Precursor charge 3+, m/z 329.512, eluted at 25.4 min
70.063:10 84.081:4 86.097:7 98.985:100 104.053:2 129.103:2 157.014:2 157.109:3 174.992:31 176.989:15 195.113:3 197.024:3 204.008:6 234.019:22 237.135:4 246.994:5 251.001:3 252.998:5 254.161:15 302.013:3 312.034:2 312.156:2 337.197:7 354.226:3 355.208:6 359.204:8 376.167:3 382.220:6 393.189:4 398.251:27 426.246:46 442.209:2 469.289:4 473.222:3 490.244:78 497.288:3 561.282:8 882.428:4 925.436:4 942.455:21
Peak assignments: y3 +RSM 393.189, y4 +P 490.244, y5 +A 561.282, b2 +RP 254.161, b3 +T 355.208, b4 +A 426.246, b5 +A 497.288, y3-NH3 376.167, y4-NH3 473.222, b2-NH3 237.135, b3-H2O 337.197, a4 398.251, a5 469.289, imm M 104.053
Interpretation: RPTAAPRSM - 0.99
Formula: C40H71N15O12S | Monoisotopic mass: 985.5127 Da | Bond coverage: 5 of 8 | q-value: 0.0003 | Protein's organism: Homo sapiens | Observed mass: 985.514 Da | Residues whose order the peaks leave open: R1-P2, R7-M9

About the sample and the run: Material from Homo sapiens was analysed. Conditions of this sample: extract: MHC class I immunoprecipitated peptides. Proteolytic digestion was not part of the sample preparation. Data acquired on orbitrap.